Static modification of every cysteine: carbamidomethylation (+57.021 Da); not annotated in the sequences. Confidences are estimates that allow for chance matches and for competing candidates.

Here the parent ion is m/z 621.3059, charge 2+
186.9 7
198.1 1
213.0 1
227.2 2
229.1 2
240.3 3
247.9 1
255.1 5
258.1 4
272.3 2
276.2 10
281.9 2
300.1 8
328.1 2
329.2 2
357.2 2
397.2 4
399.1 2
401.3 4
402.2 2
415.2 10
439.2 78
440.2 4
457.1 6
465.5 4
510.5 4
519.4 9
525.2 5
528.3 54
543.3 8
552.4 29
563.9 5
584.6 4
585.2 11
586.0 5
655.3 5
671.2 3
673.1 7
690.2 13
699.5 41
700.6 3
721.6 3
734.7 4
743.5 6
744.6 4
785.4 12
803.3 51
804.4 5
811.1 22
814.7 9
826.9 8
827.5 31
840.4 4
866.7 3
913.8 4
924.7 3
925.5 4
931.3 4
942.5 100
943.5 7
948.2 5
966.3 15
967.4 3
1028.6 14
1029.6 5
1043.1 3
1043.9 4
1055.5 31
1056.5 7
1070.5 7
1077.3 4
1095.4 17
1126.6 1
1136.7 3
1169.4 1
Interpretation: DALN(deam)QFLYEK (prob. 99%)
Modifications: deamidation on N4
Elemental formula: C57H84N12O19
Monoisotopic mass: 1240.5976 Da
Explained intensity: 74%
Protein's organism: Bacillus subtilis
Residues the ladder does not order: none
Marked peaks:
y2 +EK 276.2
y3 +Y 439.2
y4 +L 552.4
y5 +F 699.5
y6 +Q 827.5
y7 +N(deam) 942.5
y8 +L 1055.5
y8++ 528.3
y9++ +A 563.9
b2 +DA 186.9
b3 +L 300.1
b4 +N(deam) 415.2
b5 +Q 543.3
b6 +F 690.2
b7 +L 803.3
b8 +Y 966.3
b9 +E 1095.4
y2-H2O 258.1
y8-H2O++ 519.4
b4-H2O 397.2
b5-H2O 525.2
b7-H2O 785.4
b9-H2O 1077.3
y3 13C 440.2
y5 13C 700.6
b7 13C 804.4
y7 13C 943.5
b8 13C 967.4
y8 13C 1056.5

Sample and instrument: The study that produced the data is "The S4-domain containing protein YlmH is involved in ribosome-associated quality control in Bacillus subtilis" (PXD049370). Sample organism: Bacillus subtilis subsp. subtilis str. 168. The sample: strain: 168; material: cells; medium: LB; extract: anti-FLAG affinity pull-down, in-gel tryptic digest. Digestion enzyme: trypsin. MS used: Q Exactive Plus. Fragment tolerance: 0.5 m/z.